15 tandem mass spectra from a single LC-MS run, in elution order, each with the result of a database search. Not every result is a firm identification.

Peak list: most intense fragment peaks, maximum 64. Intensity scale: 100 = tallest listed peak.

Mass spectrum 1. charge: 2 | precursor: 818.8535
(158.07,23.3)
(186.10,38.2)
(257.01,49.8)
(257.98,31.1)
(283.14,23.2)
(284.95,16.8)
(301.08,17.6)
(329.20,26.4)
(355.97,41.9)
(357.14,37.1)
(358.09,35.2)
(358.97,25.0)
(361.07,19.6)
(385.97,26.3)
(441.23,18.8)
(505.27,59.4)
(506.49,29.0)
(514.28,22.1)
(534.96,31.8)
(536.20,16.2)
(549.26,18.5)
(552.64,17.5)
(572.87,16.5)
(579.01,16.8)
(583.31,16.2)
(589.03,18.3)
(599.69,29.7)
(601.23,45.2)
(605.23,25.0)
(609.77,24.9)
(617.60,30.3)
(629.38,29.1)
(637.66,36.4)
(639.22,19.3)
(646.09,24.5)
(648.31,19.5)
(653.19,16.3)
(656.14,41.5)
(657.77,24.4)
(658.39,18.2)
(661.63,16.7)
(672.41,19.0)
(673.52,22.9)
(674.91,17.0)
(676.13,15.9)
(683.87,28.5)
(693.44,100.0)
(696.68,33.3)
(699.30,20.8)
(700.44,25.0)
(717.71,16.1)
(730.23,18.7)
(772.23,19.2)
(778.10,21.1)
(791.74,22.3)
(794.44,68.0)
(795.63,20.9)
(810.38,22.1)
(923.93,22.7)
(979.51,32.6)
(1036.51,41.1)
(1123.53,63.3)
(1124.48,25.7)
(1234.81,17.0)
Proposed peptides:
#1 [Carbamidomethyl]-AGAEQSGGQTGMSGGER (favoured, 75%)
What each peak is: a2 or y1-17 at 158.07, b2 at 186.10, b3 at 257.01, y3 at 361.07, b4 at 385.97, y5 at 505.27, b5 at 514.28, b6-18 at 583.31, b6 at 601.23, b7 at 658.39, y7 at 693.44, y8 at 794.44, y8 iso1 at 795.63, y10 at 979.51, y11 at 1036.51, y12 at 1123.53, y12 iso1 at 1124.48

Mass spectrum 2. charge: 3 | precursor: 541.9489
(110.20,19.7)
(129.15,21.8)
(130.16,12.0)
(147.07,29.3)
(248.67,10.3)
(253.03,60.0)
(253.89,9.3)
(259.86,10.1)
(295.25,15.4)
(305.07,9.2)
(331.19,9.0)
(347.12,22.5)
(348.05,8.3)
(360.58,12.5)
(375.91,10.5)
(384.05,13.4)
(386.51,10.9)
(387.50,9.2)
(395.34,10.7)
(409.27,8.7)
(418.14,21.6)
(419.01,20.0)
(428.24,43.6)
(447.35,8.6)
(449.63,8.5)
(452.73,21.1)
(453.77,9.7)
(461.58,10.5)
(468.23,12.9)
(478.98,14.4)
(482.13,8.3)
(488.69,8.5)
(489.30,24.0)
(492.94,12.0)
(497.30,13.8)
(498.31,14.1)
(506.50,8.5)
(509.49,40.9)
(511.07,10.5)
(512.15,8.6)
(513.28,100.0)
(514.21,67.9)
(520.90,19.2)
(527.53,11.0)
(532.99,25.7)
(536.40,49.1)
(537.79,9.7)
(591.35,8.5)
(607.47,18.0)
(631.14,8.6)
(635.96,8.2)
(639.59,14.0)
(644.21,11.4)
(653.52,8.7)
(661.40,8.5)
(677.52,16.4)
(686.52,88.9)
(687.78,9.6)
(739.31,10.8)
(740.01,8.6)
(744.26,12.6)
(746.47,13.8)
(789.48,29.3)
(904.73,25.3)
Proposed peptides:
#1 HDPKELN[Deamidated]KQADSIK (secure, 99%)
Chemical formula: C69H114N20O25 | Monoisotopic mass: 1622.8264 Da | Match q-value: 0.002
What each peak is: y1 at 147.07, b2 at 253.03, y3 at 347.12, y7^2+ at 395.34, b7^2+ at 418.14, y8^2+ at 452.73, b8^2+ at 482.13, y9^2+ at 509.49, b11^2+ at 639.59, y6 at 661.40, y12^2+ at 686.52, b13^2+ at 739.31, y7 at 789.48

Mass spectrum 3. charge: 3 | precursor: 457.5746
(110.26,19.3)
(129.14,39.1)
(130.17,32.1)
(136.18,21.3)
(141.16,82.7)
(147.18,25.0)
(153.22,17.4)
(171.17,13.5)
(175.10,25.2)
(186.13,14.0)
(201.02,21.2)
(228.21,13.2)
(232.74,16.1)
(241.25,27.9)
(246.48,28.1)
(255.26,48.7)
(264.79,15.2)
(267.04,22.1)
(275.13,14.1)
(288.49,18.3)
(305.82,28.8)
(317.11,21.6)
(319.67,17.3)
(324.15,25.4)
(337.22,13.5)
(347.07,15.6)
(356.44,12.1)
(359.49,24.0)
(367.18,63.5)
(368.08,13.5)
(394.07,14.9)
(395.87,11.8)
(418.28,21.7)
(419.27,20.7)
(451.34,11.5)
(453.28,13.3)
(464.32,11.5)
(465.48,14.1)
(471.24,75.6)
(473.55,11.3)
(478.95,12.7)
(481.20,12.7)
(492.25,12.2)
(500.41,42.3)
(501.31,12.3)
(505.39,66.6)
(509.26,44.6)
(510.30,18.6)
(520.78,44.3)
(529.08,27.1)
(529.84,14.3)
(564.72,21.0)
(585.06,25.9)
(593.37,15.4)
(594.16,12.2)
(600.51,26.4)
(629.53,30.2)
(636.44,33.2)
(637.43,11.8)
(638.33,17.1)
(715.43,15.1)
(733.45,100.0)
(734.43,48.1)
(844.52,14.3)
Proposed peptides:
#1 [Carbamidomethyl]-KSVHEPMSTGLK (probable, 90%)
Chemical formula: C58H99N17O19S | Monoisotopic mass: 1369.7024 Da | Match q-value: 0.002 | Protein match: ATP synthase subunit alpha (atpA, A9W2R3) | Protein's organism: Methylorubrum extorquens
What each peak is: immonium H at 110.26, y1-18 at 129.14, y1 at 147.18, b1 at 186.13, b4^2+ or b2-18 at 255.26, b5^2+ at 319.67, y7^2+ or y10^3+ at 367.18, y4 at 418.28, y9^2+ at 500.41, y5 at 505.39, b4 at 509.26, b4 iso1 at 510.30, y11^2+ at 593.37, y6 at 636.44, y6 iso1 at 637.43, b5 at 638.33, y7 at 733.45, y7 iso1 at 734.43

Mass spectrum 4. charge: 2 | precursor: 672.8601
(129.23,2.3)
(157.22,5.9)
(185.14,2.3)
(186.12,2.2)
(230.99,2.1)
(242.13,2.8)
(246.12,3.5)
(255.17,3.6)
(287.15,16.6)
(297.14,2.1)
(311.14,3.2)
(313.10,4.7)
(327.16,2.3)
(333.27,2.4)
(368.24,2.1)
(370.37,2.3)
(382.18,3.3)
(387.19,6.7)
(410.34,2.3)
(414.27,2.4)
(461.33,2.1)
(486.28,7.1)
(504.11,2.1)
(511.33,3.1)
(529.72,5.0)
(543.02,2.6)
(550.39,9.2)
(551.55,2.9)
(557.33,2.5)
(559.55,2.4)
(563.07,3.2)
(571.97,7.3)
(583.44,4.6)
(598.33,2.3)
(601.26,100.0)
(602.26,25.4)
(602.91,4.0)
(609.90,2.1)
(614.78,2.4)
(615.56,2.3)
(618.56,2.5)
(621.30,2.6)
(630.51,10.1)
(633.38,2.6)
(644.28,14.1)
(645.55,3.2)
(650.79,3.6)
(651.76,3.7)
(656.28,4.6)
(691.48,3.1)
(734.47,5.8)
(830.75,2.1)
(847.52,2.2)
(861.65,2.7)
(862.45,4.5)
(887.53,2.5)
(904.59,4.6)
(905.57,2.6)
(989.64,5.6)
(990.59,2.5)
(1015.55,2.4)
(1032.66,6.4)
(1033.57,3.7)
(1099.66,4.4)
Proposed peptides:
#1 ALQGAGLTEK[Carbamyl]DAK (outside chance, 35%)
What each peak is: y1-18 at 129.23, a2 at 157.22, b2 at 185.14, y3 at 333.27, b4 at 370.37, y4-18 at 486.28, y5 at 633.38, y6 at 734.47, y7 at 847.52, y8-17 at 887.53, y8 at 904.59, y8 iso1 at 905.57, y10-17 at 1015.55, y10 at 1032.66, y10 iso1 at 1033.57

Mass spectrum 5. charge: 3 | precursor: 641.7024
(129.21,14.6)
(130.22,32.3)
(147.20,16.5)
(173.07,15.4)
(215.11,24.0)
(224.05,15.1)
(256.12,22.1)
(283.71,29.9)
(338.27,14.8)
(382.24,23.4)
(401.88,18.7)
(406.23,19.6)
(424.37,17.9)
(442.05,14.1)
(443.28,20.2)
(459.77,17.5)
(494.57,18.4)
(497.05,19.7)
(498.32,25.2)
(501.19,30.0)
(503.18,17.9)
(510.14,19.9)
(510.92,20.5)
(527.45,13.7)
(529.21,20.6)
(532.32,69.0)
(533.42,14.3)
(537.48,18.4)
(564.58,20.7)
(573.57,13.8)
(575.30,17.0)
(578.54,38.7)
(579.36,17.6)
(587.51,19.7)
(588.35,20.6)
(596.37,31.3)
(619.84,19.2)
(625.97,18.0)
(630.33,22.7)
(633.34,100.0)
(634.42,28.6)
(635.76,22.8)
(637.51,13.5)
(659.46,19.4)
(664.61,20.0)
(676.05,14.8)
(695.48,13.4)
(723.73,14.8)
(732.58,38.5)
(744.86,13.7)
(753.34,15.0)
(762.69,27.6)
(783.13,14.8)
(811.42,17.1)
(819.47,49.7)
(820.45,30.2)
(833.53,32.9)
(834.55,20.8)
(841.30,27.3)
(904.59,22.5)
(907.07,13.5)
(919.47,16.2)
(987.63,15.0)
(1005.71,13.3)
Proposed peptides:
#1 [Carbamidomethyl]-KPVPVPSGVTATVTGQTVK (uncertain, 55%)
What each peak is: y1-18 at 129.21, y1 at 147.20, b6^2+ at 338.27, b3 at 382.24, b9^2+ at 459.77, y5 at 532.32, y5 iso1 at 533.42, b5 at 578.54, b5 iso1 at 579.36, b12^2+ at 596.37, y6 at 633.34, y6 iso1 at 634.42, y7 at 732.58, b7 or y16-18^2+ at 762.69, b8 at 819.47, b8 iso1 at 820.45, y8 at 833.53, y8 iso1 at 834.55, y9 at 904.59, y10 at 1005.71

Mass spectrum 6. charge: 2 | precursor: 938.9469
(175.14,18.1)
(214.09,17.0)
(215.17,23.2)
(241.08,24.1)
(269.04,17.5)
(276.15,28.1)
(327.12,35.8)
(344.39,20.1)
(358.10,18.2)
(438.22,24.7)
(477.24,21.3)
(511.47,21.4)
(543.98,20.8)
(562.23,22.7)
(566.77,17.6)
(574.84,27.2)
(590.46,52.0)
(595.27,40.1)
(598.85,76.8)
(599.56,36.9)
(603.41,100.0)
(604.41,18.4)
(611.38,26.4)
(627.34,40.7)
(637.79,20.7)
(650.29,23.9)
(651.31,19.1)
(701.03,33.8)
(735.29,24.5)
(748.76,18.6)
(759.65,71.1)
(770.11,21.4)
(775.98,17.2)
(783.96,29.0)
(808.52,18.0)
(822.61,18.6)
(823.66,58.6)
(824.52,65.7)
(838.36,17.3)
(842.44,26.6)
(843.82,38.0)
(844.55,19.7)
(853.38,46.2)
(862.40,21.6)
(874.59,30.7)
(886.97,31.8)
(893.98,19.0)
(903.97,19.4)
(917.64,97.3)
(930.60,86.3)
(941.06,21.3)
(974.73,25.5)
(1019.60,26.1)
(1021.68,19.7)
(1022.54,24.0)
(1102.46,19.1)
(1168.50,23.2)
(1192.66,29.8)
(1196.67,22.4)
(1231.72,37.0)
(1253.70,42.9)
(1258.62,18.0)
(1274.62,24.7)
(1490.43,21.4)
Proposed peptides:
#1 [Carbamyl]-GASMSFGPPKDGVPTETR (uncertain, 60%)
What each peak is: y1 at 175.14, b3-18 at 241.08, y2 at 276.15, b5 at 477.24, y11^2+ at 598.85, y5 at 603.41, y5 iso1 at 604.41, y12^2+ at 627.34, y13^2+ at 701.03, y7 at 759.65, y16^2+ at 853.38, y8 at 874.59, y11 at 1196.67, y12 at 1253.70, b13 at 1274.62

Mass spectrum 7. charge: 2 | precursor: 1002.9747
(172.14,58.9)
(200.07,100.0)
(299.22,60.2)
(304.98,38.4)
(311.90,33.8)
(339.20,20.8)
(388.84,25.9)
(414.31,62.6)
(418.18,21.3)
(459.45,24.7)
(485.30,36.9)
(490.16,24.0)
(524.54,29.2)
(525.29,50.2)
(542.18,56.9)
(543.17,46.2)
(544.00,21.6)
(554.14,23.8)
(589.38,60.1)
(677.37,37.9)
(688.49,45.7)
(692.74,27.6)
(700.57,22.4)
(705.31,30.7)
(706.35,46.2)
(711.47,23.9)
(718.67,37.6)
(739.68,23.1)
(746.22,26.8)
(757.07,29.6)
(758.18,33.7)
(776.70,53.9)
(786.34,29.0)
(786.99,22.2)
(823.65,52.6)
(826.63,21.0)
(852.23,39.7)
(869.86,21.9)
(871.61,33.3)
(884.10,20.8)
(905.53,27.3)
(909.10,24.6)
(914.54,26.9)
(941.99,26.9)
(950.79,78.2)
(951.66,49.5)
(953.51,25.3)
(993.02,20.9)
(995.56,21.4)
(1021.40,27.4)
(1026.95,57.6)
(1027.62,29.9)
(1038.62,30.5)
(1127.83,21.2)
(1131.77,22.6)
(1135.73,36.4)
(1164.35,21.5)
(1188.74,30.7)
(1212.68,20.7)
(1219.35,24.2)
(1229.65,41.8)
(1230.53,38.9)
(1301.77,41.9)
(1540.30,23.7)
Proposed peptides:
#1 [Carbamidomethyl]-AAVDAGYAPNDWQVGQTGK (favoured, 70%)
What each peak is: a2 at 172.14, b2 at 200.07, b3 at 299.22, y3 at 304.98, b4 at 414.31, b5 at 485.30, y5 at 490.16, b6 at 542.18, y6 at 589.38, a7 at 677.37, b7 at 705.31, y11-17 at 1212.68, y11 at 1229.65, y11 iso1 at 1230.53

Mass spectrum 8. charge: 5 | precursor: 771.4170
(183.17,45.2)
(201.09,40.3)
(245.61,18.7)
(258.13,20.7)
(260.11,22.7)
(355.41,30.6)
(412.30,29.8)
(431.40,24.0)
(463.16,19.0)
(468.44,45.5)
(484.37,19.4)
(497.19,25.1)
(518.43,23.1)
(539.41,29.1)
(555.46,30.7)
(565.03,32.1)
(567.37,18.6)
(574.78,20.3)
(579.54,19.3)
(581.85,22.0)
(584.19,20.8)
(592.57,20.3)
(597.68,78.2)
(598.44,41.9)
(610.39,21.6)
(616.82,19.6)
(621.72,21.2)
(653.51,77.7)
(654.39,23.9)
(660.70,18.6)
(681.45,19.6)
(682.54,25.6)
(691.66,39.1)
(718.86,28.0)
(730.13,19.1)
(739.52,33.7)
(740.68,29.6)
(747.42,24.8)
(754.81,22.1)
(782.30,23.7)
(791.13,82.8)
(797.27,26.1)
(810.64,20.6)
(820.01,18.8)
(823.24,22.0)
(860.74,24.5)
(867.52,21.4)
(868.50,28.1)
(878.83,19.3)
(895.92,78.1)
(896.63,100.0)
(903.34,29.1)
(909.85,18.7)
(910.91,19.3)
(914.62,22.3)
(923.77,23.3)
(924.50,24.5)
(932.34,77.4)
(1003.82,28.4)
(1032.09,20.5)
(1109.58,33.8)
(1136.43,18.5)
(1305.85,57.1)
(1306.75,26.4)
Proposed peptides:
#1 [Carbamidomethyl]-LSPGDKVIAGESVDVKPGNAAPIGSMPVGTIVHNVELK (outside chance, 30%)
What each peak is: b2 at 258.13, b3 at 355.41, b4 at 412.30, y10^2+ at 555.46, y12^2+ at 653.51, y6 at 739.52, y15^2+ at 791.13, b8 at 867.52, y27^3+ at 910.91, b21^2+ at 1032.09, y10 at 1109.58, y12 at 1305.85, y12 iso1 at 1306.75

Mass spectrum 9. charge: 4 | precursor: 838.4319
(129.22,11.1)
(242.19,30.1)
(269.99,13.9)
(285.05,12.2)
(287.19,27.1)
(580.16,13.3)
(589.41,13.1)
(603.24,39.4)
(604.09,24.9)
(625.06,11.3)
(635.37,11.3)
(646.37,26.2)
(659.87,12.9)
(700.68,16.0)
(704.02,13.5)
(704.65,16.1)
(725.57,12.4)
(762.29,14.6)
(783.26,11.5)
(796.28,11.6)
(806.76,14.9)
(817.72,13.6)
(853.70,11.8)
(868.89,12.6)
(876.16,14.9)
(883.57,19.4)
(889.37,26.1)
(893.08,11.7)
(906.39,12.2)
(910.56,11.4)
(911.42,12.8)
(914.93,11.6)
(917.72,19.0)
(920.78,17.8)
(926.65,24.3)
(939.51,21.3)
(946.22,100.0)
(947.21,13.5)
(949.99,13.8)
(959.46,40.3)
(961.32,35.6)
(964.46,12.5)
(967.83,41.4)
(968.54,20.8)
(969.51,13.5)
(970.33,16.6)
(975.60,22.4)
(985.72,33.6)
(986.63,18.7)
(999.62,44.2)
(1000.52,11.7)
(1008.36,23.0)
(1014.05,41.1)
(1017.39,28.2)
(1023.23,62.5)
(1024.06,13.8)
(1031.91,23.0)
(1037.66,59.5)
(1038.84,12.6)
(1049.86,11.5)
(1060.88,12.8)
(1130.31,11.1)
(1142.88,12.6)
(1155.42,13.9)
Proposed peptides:
#1 AGLADFETERDLVGGAAIDVHGK[Carbamyl]PLADETLAR (uncertain, 60%)
What each peak is: b2 at 129.22, b3 at 242.19, y5 at 589.41, b11^2+ at 603.24, b12^2+ at 659.87, y13^2+ at 725.57, y23^3+ at 806.76, y17^2+ at 910.56, y19^2+ at 967.83, y9-17 at 968.54, y9-17 iso1 at 969.51, y9 at 985.72, y9 iso1 at 986.63, y20^2+ at 1017.39, y29^3+ at 1037.66

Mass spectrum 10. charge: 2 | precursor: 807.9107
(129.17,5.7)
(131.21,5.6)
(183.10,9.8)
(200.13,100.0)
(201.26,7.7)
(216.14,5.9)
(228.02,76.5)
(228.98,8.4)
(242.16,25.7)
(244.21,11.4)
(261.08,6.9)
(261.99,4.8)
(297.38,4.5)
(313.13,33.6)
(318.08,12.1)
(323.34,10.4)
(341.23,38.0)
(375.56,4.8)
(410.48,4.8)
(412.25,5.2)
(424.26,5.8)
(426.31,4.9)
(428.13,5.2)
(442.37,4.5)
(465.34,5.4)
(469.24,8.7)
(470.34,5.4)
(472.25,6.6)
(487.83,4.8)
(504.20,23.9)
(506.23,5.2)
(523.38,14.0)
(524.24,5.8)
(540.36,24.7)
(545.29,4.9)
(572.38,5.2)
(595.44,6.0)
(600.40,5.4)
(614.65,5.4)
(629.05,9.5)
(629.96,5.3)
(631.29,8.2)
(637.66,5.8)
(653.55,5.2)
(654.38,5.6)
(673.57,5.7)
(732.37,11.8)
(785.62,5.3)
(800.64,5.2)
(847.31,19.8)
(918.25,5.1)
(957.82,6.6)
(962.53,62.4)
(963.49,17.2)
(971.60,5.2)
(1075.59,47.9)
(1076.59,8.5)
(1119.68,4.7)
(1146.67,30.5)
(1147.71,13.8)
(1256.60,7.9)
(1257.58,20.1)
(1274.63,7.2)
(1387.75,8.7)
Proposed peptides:
#1 NIIQALN[Deamidated]DLDWGNK (secure, 99%)
Chemical formula: C71H111N19O24 | Monoisotopic mass: 1613.8049 Da | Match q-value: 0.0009 | Protein match: CoA ester lyase (mclA, P71503) | Protein's organism: Methylorubrum extorquens
What each peak is: y1-18 at 129.17, a2 at 200.13, b2 at 228.02, y2-17 at 244.21, y2 at 261.08, a3 at 313.13, y3 at 318.08, b3-18 at 323.34, b3 at 341.23, y7^2+ at 424.26, b4 at 469.24, y4 at 504.20, b5-17 at 523.38, b5-17 iso1 at 524.24, b5 at 540.36, y11-18^2+ at 629.05, b6 at 653.55, y6 at 732.37, y7 at 847.31, y8 at 962.53, y8 iso1 at 963.49, y9 at 1075.59, y9 iso1 at 1076.59, y10 at 1146.67, y10 iso1 at 1147.71, y11-18 at 1256.60, y11-17 at 1257.58, y11 at 1274.63, y12 at 1387.75

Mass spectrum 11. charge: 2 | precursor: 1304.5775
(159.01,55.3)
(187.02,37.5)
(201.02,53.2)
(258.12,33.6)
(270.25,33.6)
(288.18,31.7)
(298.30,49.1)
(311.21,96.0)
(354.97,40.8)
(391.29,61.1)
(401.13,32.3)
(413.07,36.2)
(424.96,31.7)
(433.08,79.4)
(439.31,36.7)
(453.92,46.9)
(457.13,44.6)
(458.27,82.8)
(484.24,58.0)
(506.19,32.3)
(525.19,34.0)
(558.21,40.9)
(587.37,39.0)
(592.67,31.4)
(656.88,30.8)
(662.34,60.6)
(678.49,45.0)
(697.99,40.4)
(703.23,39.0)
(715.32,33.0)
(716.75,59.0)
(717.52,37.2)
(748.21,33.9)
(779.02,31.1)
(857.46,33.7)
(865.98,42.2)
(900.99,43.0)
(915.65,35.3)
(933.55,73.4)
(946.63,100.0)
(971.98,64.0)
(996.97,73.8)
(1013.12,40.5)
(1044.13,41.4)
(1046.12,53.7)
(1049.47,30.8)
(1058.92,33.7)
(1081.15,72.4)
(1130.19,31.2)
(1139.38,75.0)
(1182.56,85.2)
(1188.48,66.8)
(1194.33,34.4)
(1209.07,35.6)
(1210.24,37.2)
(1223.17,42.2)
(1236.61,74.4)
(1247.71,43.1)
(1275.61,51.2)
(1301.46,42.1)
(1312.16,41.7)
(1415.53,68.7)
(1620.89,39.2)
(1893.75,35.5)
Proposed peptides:
#1 DVTWLTPTGTEMSPENWNDGNSR selected as M+1 (probable, 90%)
Chemical formula: C110H163N31O41S | Monoisotopic mass: 2606.1343 Da | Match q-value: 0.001 | Protein match: Glycogen debranching enzyme (glgX, A0A1S1P9I3) | Protein's organism: Methylorubrum extorquens
What each peak is: immonium W at 159.01, a2 at 187.02, a3 at 288.18, y4 at 433.08, b4-18 at 484.24, y6 at 662.34, y17^2+ at 946.63, y18^2+ at 996.97, y10 at 1188.48, y11 at 1275.61

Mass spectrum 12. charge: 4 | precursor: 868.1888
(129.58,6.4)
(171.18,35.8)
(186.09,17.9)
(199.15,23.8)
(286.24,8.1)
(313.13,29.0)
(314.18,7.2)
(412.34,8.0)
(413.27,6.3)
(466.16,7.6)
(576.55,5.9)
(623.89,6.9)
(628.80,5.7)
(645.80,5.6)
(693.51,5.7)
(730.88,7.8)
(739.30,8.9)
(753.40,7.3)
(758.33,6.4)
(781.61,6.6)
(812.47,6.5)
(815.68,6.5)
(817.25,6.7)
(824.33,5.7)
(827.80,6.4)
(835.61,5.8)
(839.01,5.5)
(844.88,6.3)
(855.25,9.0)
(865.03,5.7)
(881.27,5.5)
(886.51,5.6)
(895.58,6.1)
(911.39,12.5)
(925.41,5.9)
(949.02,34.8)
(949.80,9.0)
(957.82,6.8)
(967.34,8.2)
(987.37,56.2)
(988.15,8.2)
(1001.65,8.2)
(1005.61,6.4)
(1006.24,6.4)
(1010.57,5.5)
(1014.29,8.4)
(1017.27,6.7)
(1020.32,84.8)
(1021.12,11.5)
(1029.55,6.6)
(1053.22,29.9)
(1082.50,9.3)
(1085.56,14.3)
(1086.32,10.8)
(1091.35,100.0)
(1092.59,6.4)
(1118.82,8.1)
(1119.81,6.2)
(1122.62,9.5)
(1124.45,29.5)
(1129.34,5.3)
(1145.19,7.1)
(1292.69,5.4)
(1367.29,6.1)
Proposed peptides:
#1 VVNVVDLMTLQSNRDHPHGLTDAAFDSLFTR selected as M+1 (probable, 85%)
Chemical formula: C151H238N44O48S | Monoisotopic mass: 3467.7256 Da | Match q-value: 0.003
What each peak is: a2 at 171.18, b2 at 199.15, b3 at 313.13, b4 at 412.34, b7 at 739.30, y15^2+ at 824.33, b16^2+ or b25^3+ at 911.39, y28^3+ at 1053.22, y19^2+ at 1085.56, y29^3+ at 1091.35, y10-18 at 1124.45, y20^2+ at 1129.34, b24^2+ at 1292.69

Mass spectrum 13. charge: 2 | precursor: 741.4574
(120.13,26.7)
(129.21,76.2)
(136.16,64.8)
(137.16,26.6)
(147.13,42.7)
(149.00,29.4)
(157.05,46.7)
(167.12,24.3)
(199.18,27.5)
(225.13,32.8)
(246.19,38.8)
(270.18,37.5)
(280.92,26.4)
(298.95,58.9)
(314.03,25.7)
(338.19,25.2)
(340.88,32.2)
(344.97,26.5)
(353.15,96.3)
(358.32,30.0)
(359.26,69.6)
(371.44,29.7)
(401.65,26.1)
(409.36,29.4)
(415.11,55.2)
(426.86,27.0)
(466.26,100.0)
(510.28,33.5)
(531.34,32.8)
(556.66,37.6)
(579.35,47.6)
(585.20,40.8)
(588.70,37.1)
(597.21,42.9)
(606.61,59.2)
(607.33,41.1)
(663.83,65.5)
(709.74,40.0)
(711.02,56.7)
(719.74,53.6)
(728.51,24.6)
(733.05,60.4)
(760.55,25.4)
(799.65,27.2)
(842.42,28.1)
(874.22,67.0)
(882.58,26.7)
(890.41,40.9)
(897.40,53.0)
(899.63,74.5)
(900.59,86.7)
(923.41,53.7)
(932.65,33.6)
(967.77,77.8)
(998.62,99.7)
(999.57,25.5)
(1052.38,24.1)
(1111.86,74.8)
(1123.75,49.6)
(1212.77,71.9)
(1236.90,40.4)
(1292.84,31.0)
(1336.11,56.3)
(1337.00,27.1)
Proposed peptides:
#1 [Carbamyl]-ILTLVGTRPELVK (probable, 85%)
Chemical formula: C67H120N18O19 | Monoisotopic mass: 1480.8977 Da | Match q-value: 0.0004 | Protein match: UDP-N-acetylglucosamine 2-epimerase (TK0001_1609, A0A2N9ALI2) | Protein's organism: Methylorubrum extorquens
What each peak is: a1 or y1-18 at 129.21, y1 at 147.13, b1 at 157.05, y2 at 246.19, b2 at 270.18, y3 at 359.26, b3 or y6^2+ at 371.44, b4-18 at 466.26, y10^2+ at 556.66, y5 at 585.20, y7 at 842.42, y8-17 at 882.58, b8 at 897.40, y8 at 899.63, y9 at 998.62, y9 iso1 at 999.57, y10 at 1111.86, b10 at 1123.75, y11 at 1212.77, b11 at 1236.90

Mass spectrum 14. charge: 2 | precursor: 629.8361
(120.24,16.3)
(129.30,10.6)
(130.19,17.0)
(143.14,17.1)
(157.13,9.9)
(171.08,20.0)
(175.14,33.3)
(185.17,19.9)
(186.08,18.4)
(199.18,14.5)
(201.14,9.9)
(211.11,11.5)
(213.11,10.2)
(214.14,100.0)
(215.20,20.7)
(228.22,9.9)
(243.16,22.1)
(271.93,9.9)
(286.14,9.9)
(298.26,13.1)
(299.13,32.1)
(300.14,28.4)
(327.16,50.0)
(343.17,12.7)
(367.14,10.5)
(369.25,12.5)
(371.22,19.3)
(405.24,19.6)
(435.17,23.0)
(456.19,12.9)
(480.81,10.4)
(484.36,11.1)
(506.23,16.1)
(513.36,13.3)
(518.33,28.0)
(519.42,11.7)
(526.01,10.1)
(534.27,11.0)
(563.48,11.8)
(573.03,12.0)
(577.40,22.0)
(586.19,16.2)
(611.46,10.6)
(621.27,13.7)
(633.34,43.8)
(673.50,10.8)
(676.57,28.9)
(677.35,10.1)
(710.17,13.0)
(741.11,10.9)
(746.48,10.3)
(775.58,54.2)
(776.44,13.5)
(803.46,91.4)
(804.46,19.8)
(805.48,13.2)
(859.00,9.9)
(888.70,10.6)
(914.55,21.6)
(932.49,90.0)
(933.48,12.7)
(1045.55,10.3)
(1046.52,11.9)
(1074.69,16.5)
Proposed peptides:
#1 [Carbamyl]-GLIEGIDLTER (probable, 90%)
Chemical formula: C53H91N15O20 | Monoisotopic mass: 1257.6565 Da | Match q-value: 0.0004 | Protein match: Protein GrpE (grpE, A0A2N9AZI5) | Protein's organism: Methylorubrum extorquens
What each peak is: y1-18 at 157.13, y1 at 175.14, b2 at 214.14, y2-18 at 286.14, a3 at 299.13, b3 at 327.16, y3 at 405.24, b4 at 456.19, b5 at 513.36, y4 at 518.33, y4 iso1 at 519.42, y5 at 633.34, y6 at 746.48, y7 at 803.46, y7 iso1 at 804.46, y8 at 932.49, y8 iso1 at 933.48, y9 at 1045.55

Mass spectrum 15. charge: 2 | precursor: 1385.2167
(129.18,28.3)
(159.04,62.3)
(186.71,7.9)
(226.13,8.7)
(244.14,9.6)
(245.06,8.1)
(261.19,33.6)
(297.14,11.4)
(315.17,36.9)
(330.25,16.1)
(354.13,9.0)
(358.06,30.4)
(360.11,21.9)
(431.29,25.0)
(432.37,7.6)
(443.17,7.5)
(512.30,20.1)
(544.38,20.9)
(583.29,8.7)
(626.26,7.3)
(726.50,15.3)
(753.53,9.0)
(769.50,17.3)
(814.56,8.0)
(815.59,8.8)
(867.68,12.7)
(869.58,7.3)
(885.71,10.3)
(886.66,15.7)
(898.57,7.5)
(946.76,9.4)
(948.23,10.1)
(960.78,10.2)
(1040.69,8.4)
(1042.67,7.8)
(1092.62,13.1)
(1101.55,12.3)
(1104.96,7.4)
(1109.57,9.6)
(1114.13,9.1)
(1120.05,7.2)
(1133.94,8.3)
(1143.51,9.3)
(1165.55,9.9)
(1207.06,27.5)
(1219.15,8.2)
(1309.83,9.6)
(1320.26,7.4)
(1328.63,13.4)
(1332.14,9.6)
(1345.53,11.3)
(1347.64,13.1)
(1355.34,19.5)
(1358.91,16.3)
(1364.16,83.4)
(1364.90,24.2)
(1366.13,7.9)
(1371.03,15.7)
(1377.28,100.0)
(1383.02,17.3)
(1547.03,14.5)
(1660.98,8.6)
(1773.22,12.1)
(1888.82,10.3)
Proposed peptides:
#1 AGWK[Carbamyl]PADLDLIEANEAFAAQALAVNK (favoured, 65%)
#2 [Carbamyl]-AGWKPADLDLIEANEAFAAQALAVNK (outside chance, 15%)
What each peak is for the leading candidate: b2 at 129.18, immonium W at 159.04, y2-17 at 244.14, y2 at 261.19, b3-18 at 297.14, b3 at 315.17, y4 at 431.29, y4 iso1 at 432.37, y5 at 544.38, b5 at 583.29, a6 at 626.26, y7-17 at 726.50, b7 or b14^2+ at 769.50, y8 at 814.56, b16^2+ at 869.58, y9 at 885.71, b10-18 at 1092.62, y23-18^2+ at 1219.15

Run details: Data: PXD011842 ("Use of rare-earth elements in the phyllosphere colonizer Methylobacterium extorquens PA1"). The sample was taken from Methylorubrum extorquens PA1. Sample details: strain: PA1; material: bacterial cells. The digest was prepared with trypsin. Fragment spectra were generated by HCD and measured on Orbitrap Fusion. Fragments were measured at unit resolution, so match them within 0.5 m/z.